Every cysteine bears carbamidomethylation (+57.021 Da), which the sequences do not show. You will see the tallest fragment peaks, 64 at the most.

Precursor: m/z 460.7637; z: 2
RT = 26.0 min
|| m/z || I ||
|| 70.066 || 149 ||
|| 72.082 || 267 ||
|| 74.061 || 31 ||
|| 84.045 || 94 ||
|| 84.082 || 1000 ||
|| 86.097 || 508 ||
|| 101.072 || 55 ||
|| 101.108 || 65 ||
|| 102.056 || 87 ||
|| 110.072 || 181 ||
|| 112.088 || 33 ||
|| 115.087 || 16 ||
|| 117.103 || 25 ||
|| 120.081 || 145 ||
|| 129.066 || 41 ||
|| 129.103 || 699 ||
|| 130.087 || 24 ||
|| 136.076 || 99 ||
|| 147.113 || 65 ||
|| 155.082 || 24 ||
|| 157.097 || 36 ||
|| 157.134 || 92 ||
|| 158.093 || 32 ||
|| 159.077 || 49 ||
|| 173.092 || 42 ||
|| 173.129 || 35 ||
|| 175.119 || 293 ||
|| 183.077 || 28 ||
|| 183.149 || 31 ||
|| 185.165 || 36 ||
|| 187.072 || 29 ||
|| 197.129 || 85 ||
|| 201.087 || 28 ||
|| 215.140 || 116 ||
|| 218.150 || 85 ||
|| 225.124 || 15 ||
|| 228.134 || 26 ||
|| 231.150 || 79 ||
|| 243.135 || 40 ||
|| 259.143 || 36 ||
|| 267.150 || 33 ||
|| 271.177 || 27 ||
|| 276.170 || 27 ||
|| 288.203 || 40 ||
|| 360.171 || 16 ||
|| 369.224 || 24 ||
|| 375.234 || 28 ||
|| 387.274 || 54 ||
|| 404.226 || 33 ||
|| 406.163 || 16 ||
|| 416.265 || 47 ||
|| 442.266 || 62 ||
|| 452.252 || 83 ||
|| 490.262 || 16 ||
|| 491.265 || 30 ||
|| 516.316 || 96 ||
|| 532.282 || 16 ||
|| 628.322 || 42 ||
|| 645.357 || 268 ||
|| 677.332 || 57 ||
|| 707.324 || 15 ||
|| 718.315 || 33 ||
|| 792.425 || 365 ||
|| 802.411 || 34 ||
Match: KFEEVLR
Probability correct: 99%
Competing matches: none found
Modifications: none
Calculated monoisotopic mass: 919.5127 Da
Explained intensity: 56%
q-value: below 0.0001
Source protein: Ribosomal RNA small subunit methyltransferase I (rsmI, A1B930)
Observed mass: 919.513 Da
Residues the ladder does not order: none
Identified fragments: 72.082 (immonium V) | 84.045 (immonium E-H2O) | 84.082 (immonium K-NH3) | 86.097 (immonium L/I) | 101.108 (a1) | 102.056 (immonium E) | 112.088 (immonium R-NH3) | 120.081 (immonium F) | 158.093 (y1-NH3) | 175.119 (y1) | 259.143 (b2-NH3) | 271.177 (y2-NH3) | 276.170 (b2) | 288.203 (y2) | 387.274 (y3) | 406.163 (internal FEE) | 452.252 (p-NH3²⁺) | 516.316 (y4) | 645.357 (y5) | 792.425 (y6)

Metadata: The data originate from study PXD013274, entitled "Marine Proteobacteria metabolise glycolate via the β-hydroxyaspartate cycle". Derived from Paracoccus denitrificans PD1222. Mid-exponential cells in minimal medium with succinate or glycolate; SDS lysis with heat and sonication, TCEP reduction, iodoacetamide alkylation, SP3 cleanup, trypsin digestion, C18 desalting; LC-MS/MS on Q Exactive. Sample conditions: strain: PD1222; material: cells; time: mid-exponential phase; extract: SDS lysate, tryptic peptides (SP3). Proteins were subjected to digestion with trypsin. What were the spectra measured on? Q Exactive.